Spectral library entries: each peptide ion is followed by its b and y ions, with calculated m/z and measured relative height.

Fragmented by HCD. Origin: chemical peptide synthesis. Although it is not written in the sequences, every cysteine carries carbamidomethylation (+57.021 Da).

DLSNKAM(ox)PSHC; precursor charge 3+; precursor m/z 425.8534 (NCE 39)
500.1922 (int. 999) (y4); 316.1074 (int. 959) (y2); 179.0485 (int. 689) (y1); 403.1394 (int. 280) (y3); 718.2647 (int. 170) (y6);
229.1183 (int. 150) (b2); 647.2276 (int. 120) (y5); 423.6835 (int. 100) (y7^2); 846.3597 (int. 40) (y7); 524.2209 (int. 30) (y9^2);
250.5997 (int. 20) (y4^2); 480.7049 (int. 20) (y8^2); 549.2559 (int. 20) (b10^2); 629.3253 (int. 20) (b6)

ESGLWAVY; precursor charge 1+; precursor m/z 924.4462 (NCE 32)
644.3038 (int. 999) (b6); 274.1034 (int. 430) (b3); 573.2667 (int. 250) (b5); 387.1874 (int. 220) (b4); 743.3723 (int. 190) (b7);
182.0812 (int. 120) (y1)

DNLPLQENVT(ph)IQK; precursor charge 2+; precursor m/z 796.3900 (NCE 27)
625.3130 (int. 999) (y10^2); 230.0771 (int. 859) (b2); 1249.6188 (int. 709) (y10); 681.8550 (int. 190) (y11^2); 343.1612 (int. 180) (b3);
911.4234 (int. 130) (y7); 275.1714 (int. 100) (y2); 782.3808 (int. 90) (y6); 569.2695 (int. 80) (y4); 147.1128 (int. 70) (y1);
738.8765 (int. 70) (y12^2); 681.3566 (int. 50) (b6); 1023.5106 (int. 50) (b9); 388.2554 (int. 40) (y3); 440.2140 (int. 40) (b4);
924.4421 (int. 40) (b8); 1039.4819 (int. 40) (y8); 668.3379 (int. 30) (y5)